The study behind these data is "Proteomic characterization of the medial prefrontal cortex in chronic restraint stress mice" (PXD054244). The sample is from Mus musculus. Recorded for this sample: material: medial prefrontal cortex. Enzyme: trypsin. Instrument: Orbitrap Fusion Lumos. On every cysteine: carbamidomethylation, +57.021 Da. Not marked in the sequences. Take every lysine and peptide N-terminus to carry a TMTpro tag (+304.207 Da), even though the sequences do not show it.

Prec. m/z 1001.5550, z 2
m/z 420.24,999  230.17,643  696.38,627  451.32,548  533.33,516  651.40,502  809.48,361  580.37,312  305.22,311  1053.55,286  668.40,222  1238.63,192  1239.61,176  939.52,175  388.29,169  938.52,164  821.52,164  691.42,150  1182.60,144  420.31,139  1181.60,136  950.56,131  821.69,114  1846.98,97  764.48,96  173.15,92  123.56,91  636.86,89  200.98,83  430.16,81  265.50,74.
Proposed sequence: DLYLEDQGLAEK (confident, 99%)
Calculated monoisotopic mass: 2001.0916 Da | Error: +1.9 ppm | Intensity explained: 74% | Cleavages seen: 11 of 11 | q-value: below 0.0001 | Protein: Microtubule-associated protein 1A (Map1a, Q9QYR6) | Organism: Mus musculus | Measured neutral mass: 2001.095 Da
Annotation: 451.32 = y1 +K, 580.37 = y2 +E, 651.40 = y3 +A, 764.48 = y4 +L, 821.52 = y5 +G, 420.24 = b1 +D, 533.33 = b2 +L, 696.38 = b3 +Y, 809.48 = b4 +L, 938.52 = b5 +E, 1053.55 = b6 +D, 1181.60 = b7 +Q, 1238.63 = b8 +G, 668.40 = a3, 430.16 = int. EDQG, 305.22 = whole tag, 939.52 = b5 iso1, 1182.60 = b7 iso1